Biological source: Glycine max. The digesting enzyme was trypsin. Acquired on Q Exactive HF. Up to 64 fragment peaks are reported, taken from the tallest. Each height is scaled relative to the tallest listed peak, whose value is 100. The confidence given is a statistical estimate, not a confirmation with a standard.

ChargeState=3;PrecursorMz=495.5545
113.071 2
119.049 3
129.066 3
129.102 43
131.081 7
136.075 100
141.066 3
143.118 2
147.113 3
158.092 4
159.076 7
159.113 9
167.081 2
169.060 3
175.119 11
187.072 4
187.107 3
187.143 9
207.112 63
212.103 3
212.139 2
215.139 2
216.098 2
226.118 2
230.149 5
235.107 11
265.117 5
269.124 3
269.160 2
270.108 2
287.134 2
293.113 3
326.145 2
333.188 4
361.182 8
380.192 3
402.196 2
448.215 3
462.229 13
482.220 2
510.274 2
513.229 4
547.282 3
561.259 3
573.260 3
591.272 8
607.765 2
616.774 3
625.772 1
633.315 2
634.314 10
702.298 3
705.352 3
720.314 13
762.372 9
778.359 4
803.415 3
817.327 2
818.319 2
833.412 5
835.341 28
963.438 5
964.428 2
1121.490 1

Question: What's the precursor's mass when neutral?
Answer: Computed: 1483.642 Da. Method: (m/z − 1.00728) × 3.

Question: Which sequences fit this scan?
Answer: AYEGTKDEETGER (confident)

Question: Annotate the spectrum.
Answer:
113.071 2 [n/a]
119.049 3 [n/a]
129.066 3 [n/a]
129.102 43 [n/a]
131.081 7 [internal-GT-CO]
136.075 100 [imm(Y)]
141.066 3 [internal-GT-H2O]
143.118 2 [n/a]
147.113 3 [n/a]
158.092 4 [y1-NH3+]
159.076 7 [internal-GT]
159.113 9 [n/a]
167.081 2 [n/a]
169.060 3 [internal-EG-H2O]
175.119 11 [y1+]
187.072 4 [internal-EG]
187.107 3 [n/a]
187.143 9 [n/a]
207.112 63 [a2+]
212.103 3 [n/a]
212.139 2 [internal-TK-H2O]
215.139 2 [n/a]
216.098 2 [n/a]
226.118 2 [n/a]
230.149 5 [internal-TK]
235.107 11 [b2+]
265.117 5 [internal-YE-CO]
269.124 3 [n/a]
269.160 2 [n/a]
270.108 2 [n/a]
287.134 2 [y2-NH3+]
293.113 3 [internal-YE]
326.145 2 [n/a]
333.188 4 [n/a]
361.182 8 [y3+]
380.192 3 [n/a]
402.196 2 [internal-GTKD]
448.215 3 [n/a]
462.229 13 [y4+]
482.220 2 [y8++]
510.274 2 [n/a]
513.229 4 [n/a]
547.282 3 [n/a]
561.259 3 [y10++]
573.260 3 [y5-H2O+]
591.272 8 [y5+]
607.765 2 [n/a]
616.774 3 [y11-H2O++]
625.772 1 [y11++]
633.315 2 [n/a]
634.314 10 [n/a]
702.298 3 [y6-H2O+]
705.352 3 [n/a]
720.314 13 [y6+]
762.372 9 [n/a]
778.359 4 [n/a]
803.415 3 [n/a]
817.327 2 [y7-H2O+]
818.319 2 [y7-NH3+]
833.412 5 [n/a]
835.341 28 [y7+]
963.438 5 [y8+]
964.428 2 [n/a]
1121.490 1 [n/a]

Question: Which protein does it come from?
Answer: Soyasaponin III rhamnosyltransferase (GmSGT3, D4Q9Z5), residues 194 to 206; the same sequence is also encoded elsewhere (other genes: 1).

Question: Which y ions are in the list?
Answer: y1, y3, y4, y5, y6, y7, y8, y10 and y11.

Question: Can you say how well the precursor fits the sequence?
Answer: The m/z calculates to 495.5548, so the error is -0.7 ppm.